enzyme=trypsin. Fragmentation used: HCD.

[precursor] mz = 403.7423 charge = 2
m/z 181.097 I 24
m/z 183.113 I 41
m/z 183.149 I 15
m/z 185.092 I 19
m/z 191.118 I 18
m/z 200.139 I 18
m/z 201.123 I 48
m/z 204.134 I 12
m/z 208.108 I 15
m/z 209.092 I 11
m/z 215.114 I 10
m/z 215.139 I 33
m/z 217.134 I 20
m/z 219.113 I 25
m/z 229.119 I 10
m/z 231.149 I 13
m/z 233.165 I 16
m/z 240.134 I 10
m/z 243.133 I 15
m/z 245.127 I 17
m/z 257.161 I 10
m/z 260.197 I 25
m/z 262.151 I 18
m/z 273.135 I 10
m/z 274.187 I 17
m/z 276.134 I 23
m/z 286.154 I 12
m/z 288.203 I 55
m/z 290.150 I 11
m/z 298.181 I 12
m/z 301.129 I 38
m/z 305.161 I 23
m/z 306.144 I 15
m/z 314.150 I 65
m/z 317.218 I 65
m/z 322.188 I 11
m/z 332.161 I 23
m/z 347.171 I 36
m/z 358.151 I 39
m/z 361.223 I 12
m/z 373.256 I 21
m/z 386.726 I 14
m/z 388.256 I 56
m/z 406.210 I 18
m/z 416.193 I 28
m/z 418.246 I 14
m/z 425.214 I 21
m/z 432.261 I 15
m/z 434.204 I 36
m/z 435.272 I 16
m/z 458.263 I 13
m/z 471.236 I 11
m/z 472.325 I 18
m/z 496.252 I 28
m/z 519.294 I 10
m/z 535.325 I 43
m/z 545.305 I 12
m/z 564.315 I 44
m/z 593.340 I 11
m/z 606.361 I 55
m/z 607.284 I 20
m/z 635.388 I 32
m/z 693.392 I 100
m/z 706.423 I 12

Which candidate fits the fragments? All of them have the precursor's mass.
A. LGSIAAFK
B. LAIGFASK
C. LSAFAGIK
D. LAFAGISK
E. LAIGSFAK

C, sequence LSAFAGIK. Matching the b and y ions to the spectrum gives 1 for A, 1 for B, 7 for C, 1 for D and 1 for E.

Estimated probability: 99%
Fragment ions: {"y7": 693.392, "y3": 317.218, "y4": 388.256, "y6": 606.361, "b2": 201.123, "y5": 535.325, "b2-18": 183.113, "internal AFAG": 347.171, "y2": 260.197, "internal FAG": 276.134, "internal SAF": 306.144, "internal AFA": 290.150}